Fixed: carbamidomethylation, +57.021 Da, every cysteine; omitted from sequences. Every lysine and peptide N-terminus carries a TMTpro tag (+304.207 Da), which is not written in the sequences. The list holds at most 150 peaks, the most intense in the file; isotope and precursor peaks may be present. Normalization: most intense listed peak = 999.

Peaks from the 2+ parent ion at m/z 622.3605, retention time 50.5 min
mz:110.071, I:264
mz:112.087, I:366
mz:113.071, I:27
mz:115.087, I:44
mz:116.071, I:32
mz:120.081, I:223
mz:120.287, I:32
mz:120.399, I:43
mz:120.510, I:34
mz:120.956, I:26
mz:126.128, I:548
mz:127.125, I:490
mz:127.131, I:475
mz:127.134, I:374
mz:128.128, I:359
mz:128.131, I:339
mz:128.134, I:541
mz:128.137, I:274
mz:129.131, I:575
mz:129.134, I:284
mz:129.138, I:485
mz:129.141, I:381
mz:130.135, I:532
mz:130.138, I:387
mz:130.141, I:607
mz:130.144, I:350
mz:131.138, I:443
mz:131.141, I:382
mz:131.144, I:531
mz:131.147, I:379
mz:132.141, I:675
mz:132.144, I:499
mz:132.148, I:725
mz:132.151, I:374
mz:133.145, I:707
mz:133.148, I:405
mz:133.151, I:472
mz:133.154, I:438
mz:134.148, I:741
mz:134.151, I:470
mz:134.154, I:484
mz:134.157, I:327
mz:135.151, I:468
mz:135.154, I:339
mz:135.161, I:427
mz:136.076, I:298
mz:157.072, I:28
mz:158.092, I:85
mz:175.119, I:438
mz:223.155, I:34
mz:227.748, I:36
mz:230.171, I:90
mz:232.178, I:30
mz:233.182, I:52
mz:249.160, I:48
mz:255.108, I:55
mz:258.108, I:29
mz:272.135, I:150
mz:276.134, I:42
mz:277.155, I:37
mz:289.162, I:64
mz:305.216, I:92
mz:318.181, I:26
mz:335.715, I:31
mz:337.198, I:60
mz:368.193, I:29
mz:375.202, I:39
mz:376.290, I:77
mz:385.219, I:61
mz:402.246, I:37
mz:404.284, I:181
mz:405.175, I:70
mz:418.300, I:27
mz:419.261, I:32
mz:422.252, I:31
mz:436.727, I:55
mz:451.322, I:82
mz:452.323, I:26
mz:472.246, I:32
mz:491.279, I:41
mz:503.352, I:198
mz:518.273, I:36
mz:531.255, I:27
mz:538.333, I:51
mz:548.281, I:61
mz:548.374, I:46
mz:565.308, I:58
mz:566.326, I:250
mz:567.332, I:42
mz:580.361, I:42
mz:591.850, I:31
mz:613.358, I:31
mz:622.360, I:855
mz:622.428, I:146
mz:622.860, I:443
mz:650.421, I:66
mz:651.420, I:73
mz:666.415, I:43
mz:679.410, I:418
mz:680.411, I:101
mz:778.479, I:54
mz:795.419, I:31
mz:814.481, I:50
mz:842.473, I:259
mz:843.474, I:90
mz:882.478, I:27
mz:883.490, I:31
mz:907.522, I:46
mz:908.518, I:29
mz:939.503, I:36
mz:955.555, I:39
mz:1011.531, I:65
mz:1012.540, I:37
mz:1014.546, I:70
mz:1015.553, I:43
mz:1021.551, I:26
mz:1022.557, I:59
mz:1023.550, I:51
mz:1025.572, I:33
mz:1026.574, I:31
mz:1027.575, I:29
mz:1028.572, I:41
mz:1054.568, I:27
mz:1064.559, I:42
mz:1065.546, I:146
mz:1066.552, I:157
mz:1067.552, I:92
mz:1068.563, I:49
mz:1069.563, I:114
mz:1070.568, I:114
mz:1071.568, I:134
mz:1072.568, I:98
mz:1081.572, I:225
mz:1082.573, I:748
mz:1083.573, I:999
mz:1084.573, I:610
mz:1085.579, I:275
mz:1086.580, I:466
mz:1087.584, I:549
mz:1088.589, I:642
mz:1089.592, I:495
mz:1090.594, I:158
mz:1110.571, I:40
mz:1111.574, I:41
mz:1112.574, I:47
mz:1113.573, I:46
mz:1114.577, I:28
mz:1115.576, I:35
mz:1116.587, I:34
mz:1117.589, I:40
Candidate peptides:
* GGFLYLNR (prob. 99%)
Elemental formula: C52[13C]7H91N13[15N]2O14 | Monoisotopic mass: 1242.7045 Da | Protein's organism: Homo sapiens | Precursor neutral mass: 1242.706 Da
What each peak is: 112.087 = immonium R-NH3; 120.081 = immonium F; 126.128 = reporter; 127.125 = reporter; 127.131 = reporter; 127.134 = reporter; 128.128 = reporter; 128.131 = reporter; 128.134 = reporter; 128.137 = reporter; 129.131 = reporter; 129.134 = reporter; 129.138 = reporter; 129.141 = reporter; 130.135 = reporter; 130.138 = reporter; 130.141 = reporter; 130.144 = reporter; 131.138 = reporter; 131.141 = reporter; 131.144 = reporter; 131.147 = reporter; 132.141 = reporter; 132.144 = reporter; 132.148 = reporter; 132.151 = reporter; 133.145 = reporter; 133.148 = reporter; 133.151 = reporter; 133.154 = reporter; 134.148 = reporter; 134.151 = reporter; 134.154 = reporter; 134.157 = reporter; 135.151 = reporter; 135.154 = reporter; 135.161 = reporter; 136.076 = immonium Y; 158.092 = y(1)-NH3; 175.119 = y(1); 272.135 = y(2)-NH3; 289.162 = y(2); 305.216 = intact tag; 318.181 = int. GFL; 385.219 = y(3)-NH3; 402.246 = y(3); 419.261 = b(2); 538.333 = a(3); 548.281 = y(4)-NH3; 565.308 = y(4); 566.326 = b(3); 567.332 = b(3) iso1; 613.358 = precursor-H2O^2; 622.360 = precursor^2; 622.860 = precursor^2 iso1; 679.410 = b(4); 680.411 = b(4) iso1; 814.481 = a(5); 842.473 = b(5); 843.474 = b(5) iso1; 882.478 = y(7); 955.555 = b(6)

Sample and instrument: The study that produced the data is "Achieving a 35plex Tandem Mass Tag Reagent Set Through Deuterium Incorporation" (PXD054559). Sample from Homo sapiens. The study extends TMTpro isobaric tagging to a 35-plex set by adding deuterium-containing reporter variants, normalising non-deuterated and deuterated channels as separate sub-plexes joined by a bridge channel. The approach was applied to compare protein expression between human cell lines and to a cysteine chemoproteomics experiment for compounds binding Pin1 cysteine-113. For digestion, trypsin was used. Acquired with HCD fragmentation.